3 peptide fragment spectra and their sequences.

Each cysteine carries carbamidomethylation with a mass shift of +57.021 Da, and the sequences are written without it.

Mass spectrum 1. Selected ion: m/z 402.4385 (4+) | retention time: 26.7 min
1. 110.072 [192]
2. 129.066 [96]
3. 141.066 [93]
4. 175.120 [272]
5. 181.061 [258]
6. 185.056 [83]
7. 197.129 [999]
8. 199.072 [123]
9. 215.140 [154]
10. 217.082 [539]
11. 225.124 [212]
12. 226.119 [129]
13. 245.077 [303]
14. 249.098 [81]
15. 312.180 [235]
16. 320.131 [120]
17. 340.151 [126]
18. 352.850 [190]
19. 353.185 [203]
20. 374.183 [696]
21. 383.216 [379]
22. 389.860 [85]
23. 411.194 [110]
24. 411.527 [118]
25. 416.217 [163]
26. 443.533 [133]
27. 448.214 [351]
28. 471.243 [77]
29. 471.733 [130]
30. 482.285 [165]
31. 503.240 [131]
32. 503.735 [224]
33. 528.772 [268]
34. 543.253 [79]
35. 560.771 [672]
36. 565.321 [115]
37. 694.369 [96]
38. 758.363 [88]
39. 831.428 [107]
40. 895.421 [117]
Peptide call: ELDEPQHEM(+15.99)VAHR
Probability: 0.99
Other candidates: none
Theoretical neutral mass: 1605.7206 Da; Bonds covered: 7 of 12
Assignments: 110.072: imm. H; 175.120: y(1); 215.140: a(2); 217.082: int(DE-CO); 225.124: b(2)-H2O; 226.119: int(PQ); 245.077: int(DE); 312.180: y(2); 340.151: b(3)-H2O; 374.183: y(9)+++; 383.216: y(3); 416.217: y(7)-CH4SO++; 448.214: y(7)++; 482.285: y(4); 503.240: y(8)-H2O++; 503.735: y(8)-NH3++; 528.772: y(9)-CH4SO++; 560.771: y(9)++; 565.321: y(5)-CH4SO; 694.369: y(6)-CH4SO; 758.363: y(6); 831.428: y(7)-CH4SO; 895.421: y(7)

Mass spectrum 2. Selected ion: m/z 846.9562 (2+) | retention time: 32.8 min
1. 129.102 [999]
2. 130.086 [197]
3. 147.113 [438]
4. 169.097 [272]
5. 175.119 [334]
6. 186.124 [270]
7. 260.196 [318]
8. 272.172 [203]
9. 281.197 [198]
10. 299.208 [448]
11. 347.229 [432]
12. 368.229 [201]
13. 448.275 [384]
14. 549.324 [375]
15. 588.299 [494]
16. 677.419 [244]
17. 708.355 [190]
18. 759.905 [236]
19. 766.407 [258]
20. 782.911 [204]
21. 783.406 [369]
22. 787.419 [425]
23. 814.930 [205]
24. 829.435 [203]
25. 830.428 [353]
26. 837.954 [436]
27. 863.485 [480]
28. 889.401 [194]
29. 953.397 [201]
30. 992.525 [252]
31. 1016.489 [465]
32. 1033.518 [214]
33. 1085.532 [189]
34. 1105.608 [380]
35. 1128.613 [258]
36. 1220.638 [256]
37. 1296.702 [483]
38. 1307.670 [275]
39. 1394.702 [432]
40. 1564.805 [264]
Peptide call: KGLSSDLEGEKTTSLK
Probability: 0.99
Other candidates: none
Theoretical neutral mass: 1691.8941 Da; Bonds covered: 14 of 15
Assignments: 129.102: y(1)-H2O; 130.086: y(1)-NH3; 147.113: y(1); 169.097: b(2)-NH3; 186.124: b(2); 260.196: y(2); 281.197: b(3)-H2O; 299.208: b(3); 347.229: y(3); 368.229: b(4)-H2O; 448.275: y(4); 549.324: y(5); 588.299: b(6); 677.419: y(6); 708.355: b(14)-H2O++; 782.911: y(15)++; 783.406: y(15)++ M+1; 830.428: b(8); 837.954: p-H2O++; 863.485: y(8); 992.525: y(9); 1016.489: b(10); 1105.608: y(10); 1220.638: y(11); 1307.670: y(12); 1394.702: y(13); 1564.805: y(15)

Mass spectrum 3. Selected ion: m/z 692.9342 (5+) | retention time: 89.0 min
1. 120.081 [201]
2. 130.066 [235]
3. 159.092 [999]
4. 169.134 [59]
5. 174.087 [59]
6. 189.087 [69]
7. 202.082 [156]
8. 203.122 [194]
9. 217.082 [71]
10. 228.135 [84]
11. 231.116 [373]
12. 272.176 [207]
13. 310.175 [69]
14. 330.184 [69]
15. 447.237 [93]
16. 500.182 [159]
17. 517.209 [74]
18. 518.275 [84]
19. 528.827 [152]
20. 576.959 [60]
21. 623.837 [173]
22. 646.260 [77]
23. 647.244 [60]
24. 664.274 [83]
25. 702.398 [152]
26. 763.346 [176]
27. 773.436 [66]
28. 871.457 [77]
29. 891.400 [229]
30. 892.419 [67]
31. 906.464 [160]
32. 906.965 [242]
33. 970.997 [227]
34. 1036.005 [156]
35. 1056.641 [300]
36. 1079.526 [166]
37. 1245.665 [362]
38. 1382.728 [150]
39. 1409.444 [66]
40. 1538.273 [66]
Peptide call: QMQEFVQWLNSEEAMNLHPVEFAALAHYK
Probability: 0.90
Other candidates: none
Theoretical neutral mass: 3459.6380 Da; Bonds covered: 13 of 28
Assignments: 120.081: imm. F; 159.092: imm. W; 174.087: int(NS-CO); 189.087: int(SE-CO); 202.082: int(NS); 217.082: int(SE); 228.135: int(VQ); 310.175: y(2); 447.237: y(3); 500.182: b(4)-NH3; 517.209: b(4); 518.275: y(4); 646.260: b(5)-H2O; 647.244: b(5)-NH3; 664.274: b(5); 702.398: y(6); 763.346: b(6); 773.436: y(7); 891.400: b(7); 906.464: y(16)++; 906.965: y(16)++ M+1; 970.997: y(17)++; 1245.665: y(11); 1382.728: y(12)

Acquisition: Sample from Homo sapiens. Digestion was done with trypsin. Precursor fragmentation: HCD.